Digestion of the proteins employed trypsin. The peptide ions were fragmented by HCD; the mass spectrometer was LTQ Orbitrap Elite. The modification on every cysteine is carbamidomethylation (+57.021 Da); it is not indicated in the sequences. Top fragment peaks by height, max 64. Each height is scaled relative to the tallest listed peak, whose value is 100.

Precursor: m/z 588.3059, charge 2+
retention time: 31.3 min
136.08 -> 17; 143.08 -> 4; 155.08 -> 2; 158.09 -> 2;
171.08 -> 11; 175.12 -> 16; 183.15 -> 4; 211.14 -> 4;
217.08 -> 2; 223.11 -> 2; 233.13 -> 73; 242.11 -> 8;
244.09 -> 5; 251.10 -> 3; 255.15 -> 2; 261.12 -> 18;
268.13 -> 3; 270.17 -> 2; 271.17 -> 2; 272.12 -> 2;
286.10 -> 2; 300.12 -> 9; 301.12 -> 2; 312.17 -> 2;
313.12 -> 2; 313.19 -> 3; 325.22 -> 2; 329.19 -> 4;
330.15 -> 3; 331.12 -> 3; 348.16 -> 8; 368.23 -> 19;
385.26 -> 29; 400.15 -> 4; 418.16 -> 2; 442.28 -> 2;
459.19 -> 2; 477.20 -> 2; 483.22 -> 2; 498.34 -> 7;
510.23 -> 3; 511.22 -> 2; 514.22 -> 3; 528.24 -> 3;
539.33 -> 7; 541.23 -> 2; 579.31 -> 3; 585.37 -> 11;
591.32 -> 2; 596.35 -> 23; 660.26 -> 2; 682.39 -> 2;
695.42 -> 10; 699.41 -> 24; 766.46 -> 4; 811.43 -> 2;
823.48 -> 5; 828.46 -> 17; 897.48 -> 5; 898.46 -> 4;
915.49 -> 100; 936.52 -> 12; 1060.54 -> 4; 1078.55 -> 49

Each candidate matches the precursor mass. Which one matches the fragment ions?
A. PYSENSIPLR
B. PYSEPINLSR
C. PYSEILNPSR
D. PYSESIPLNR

PYSENSIPLR, candidate A. Matched b and y ions stand at 11 for A, 8 for B, 8 for C and 8 for D.

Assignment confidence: near certain
Peak identities: 915.49 is y(8), 233.13 is a(2), 1078.55 is y(9), 385.26 is y(3), 699.41 is y(6), 368.23 is y(3)-NH3, 261.12 is b(2), 136.08 is immonium Y, 828.46 is y(7), 175.12 is y(1), 585.37 is y(5), 348.16 is b(3), 498.34 is y(4), 244.09 is int. EN, 897.48 is y(8)-H2O, 898.46 is y(8)-NH3, 1060.54 is y(9)-H2O, 183.15 is int. IP-CO, 211.14 is int. IP, 330.15 is b(3)-H2O, 251.10 is int. YS, 331.12 is int. SEN, 313.12 is int. SEN-H2O, 811.43 is y(7)-NH3, 158.09 is y(1)-NH3, 217.08 is int. SE, 459.19 is b(4)-H2O, 682.39 is y(6)-NH3, 477.20 is b(4), 223.11 is int. YS-CO, 418.16 is int. SENS, 660.26 is b(6)-H2O, 271.17 is y(2)-NH3